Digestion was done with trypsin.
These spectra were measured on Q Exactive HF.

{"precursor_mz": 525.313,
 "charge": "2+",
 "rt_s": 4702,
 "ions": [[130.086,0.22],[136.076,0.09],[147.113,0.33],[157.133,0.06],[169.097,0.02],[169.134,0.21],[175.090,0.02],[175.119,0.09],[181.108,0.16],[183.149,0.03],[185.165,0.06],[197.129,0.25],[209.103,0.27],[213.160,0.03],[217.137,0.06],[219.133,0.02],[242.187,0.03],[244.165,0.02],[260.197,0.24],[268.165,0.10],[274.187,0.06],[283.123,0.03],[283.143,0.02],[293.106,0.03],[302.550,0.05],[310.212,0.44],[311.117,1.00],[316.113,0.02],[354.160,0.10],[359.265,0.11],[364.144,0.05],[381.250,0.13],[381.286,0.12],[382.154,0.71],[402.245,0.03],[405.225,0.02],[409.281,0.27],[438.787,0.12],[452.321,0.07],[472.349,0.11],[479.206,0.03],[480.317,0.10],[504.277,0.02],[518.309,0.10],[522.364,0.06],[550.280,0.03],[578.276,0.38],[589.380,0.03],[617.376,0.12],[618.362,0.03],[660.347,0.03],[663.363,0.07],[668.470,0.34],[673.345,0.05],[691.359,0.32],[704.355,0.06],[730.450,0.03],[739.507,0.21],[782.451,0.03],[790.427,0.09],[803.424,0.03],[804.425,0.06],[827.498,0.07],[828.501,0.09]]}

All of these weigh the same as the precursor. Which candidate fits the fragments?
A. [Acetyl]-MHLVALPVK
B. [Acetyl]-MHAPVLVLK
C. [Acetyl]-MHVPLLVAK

Pick B, [Acetyl]-MHAPVLVLK.

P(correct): 99%
Ions assigned: {"130.086": "y1-NH3", "147.113": "y1", "169.097": "int(AP)", "169.134": "int(PV-CO)", "181.108": "int(HA-CO)", "185.165": "int(VL-CO)", "197.129": "int(PV)", "209.103": "int(HA)", "213.160": "int(VL)", "242.187": "y2-H2O", "260.197": "y2", "268.165": "int(APV)", "283.123": "a2", "293.106": "b2-H2O", "310.212": "int(PVL)", "311.117": "b2", "354.160": "a3", "359.265": "y3", "364.144": "b3-H2O", "381.250": "int(APVL)", "382.154": "b3", "405.225": "int(HAPV)", "409.281": "int(PVLV)", "438.787": "y8²⁺", "472.349": "y4", "479.206": "b4", "522.364": "int(PVLVL)", "550.280": "a5", "578.276": "b5", "663.363": "a6", "668.470": "y6", "673.345": "b6-H2O", "691.359": "b6", "739.507": "y7", "790.427": "b7"}